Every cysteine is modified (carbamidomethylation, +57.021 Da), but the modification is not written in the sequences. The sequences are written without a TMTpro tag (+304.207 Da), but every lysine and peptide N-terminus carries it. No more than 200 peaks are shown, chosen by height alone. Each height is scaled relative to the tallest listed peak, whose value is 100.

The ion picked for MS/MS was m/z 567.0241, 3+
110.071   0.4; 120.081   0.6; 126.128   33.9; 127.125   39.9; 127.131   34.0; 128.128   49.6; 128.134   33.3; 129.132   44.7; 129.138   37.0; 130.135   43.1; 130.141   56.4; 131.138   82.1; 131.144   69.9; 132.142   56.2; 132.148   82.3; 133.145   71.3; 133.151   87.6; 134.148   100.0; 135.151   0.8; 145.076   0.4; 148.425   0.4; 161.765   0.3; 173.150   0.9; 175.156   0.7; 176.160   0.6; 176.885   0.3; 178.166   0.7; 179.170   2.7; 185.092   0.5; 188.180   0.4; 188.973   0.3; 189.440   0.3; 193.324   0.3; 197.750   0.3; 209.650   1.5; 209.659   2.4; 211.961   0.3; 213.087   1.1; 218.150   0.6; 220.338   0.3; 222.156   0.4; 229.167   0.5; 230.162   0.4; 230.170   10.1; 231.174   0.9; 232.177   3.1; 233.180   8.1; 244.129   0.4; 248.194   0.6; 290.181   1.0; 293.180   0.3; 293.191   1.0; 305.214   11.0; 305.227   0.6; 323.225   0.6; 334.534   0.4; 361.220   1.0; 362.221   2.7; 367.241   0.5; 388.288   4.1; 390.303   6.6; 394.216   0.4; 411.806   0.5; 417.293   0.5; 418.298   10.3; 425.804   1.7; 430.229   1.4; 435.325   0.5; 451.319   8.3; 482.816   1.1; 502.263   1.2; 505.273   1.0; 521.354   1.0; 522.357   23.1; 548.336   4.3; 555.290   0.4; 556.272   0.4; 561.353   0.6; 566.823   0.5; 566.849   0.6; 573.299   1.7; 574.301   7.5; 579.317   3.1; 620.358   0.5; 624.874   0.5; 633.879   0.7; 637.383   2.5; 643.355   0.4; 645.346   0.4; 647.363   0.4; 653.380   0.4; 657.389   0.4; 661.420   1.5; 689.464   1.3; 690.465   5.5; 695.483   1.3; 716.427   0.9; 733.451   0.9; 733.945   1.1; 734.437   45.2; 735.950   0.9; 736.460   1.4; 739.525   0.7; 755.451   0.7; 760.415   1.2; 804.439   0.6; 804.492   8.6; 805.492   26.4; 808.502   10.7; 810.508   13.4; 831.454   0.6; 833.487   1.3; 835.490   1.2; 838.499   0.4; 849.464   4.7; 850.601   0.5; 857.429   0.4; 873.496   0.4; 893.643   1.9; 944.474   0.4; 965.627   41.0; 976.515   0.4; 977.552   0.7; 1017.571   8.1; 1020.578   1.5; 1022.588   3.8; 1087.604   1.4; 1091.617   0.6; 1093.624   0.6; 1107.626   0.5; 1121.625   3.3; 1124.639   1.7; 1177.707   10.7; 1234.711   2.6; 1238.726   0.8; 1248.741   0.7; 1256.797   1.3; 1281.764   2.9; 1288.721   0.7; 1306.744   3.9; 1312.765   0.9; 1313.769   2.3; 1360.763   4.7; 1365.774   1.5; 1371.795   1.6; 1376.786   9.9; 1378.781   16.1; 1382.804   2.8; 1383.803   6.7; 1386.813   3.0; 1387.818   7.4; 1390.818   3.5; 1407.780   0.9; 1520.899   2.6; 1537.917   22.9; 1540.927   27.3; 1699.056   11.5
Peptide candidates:
#1 IKDPDAK (confidence 99%)
Molecular formula: C58[13C]21H134N12[15N]6O21 | Error: +0.4 ppm | Matched intensity: 78% | Bonds covered: 6 of 6 | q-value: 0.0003 | Protein: Calreticulin (CALR, A0A9F2WBT7) | Species: Python bivittatus
Matched peaks:
ion	m/z
reporter ion	126.128
reporter ion	127.125
reporter ion	127.131
reporter ion	128.128
reporter ion	128.134
reporter ion	129.132
reporter ion	129.138
reporter ion	130.135
reporter ion	130.141
reporter ion	131.138
reporter ion	131.144
reporter ion	132.142
reporter ion	132.148
reporter ion	133.145
reporter ion	133.151
reporter ion	134.148
reporter ion	135.151
tag ion	305.214
a1	390.303
b2-NH3++	417.293
b1	418.298
b2++	425.804
y1	451.319
y2	522.357
p-NH3+++	561.353
y3-NH3	620.358
b6++	624.874
y3	637.383
y4-H2O	716.427
y4	734.437
int KDPD	760.415
y5-H2O	831.454
y5	849.464
b2	850.601
b3	965.627
b5	1177.707
b6	1248.741
y6	1281.764
p	1699.056

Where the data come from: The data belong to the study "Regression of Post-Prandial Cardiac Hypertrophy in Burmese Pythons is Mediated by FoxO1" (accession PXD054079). Sample organism: Python bivittatus. Sample conditions: material: heart ventricle tissue; mixed: pooled feeding timepoints (TMT multiplex). The digesting enzyme was trypsin. Spectra were acquired on Q Exactive HF-X. Note that fragments of known charge are reported as if singly charged.